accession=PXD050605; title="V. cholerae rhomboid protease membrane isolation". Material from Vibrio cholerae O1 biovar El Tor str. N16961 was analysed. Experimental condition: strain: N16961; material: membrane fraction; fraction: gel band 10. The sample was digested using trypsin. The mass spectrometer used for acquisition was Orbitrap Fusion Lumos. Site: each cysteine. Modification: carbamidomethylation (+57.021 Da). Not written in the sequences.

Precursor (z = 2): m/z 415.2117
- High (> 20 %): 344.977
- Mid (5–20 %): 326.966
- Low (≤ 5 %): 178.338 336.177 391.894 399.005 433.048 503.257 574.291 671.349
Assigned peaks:
ion	m/z
y4+	503.257
y5+	574.291
y6+	671.349
y6++	336.177
Proposed peptide: SAPAQAER
Match confidence: strong, 90%
Precursor error: -0.2 ppm; Matched intensity: 5%; Bonds covered: 3 of 7; Organism: Vibrio cholerae; Precursor neutral mass: 828.409 Da